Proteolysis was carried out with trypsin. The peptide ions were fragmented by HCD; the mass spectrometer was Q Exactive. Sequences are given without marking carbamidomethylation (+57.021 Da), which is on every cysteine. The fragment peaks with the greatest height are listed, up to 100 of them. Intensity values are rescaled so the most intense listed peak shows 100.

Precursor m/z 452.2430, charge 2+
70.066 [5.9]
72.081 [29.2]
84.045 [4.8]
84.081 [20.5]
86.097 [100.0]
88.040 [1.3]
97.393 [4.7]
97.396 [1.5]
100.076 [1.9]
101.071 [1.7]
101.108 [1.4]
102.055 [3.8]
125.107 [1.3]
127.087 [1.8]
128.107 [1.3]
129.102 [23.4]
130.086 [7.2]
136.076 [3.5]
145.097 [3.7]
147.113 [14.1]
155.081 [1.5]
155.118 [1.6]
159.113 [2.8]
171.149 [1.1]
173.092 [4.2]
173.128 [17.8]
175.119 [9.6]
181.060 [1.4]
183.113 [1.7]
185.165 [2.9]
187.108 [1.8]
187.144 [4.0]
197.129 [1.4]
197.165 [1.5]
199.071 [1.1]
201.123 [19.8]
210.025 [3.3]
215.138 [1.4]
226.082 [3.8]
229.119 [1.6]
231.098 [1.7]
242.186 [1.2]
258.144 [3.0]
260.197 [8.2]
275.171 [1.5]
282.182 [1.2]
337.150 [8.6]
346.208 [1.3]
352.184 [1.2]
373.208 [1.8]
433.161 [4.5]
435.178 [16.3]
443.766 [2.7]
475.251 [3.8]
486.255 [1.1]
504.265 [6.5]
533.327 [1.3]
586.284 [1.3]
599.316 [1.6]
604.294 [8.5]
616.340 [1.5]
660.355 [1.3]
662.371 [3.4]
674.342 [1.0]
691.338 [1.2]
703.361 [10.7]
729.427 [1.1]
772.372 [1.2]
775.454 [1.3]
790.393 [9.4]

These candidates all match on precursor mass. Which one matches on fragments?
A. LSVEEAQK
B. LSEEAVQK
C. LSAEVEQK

Candidate A, LSVEEAQK. For the b and y ions, the match counts are 9 for A, 6 for B and 6 for C.

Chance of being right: 99%
Matched peaks:
| m/z | ion |
|---|---|
| 147.11 | y1 |
| 275.17 | y2 |
| 346.21 | y3 |
| 475.25 | y4 |
| 604.29 | y5 |
| 703.36 | y6 |
| 352.18 | y6 2+ |
| 790.39 | y7 |
| 201.12 | b2 |
| 129.10 | y1-H2O |
| 130.09 | y1-NH3 |
| 258.14 | y2-NH3 |
| 586.28 | y5-H2O |
| 183.11 | b2-H2O |
| 282.18 | b3-H2O |
| 173.13 | a2 |
| 159.11 | SV-CO internal |
| 187.11 | SV internal |
| 229.12 | VE internal |
| 72.08 | immonium V |
| 84.05 | immonium E-H2O |
| 84.08 | immonium K-NH3 |
| 86.10 | immonium L/I |
| 101.07 | immonium Q |
| 101.11 | immonium K |
| 102.06 | immonium E |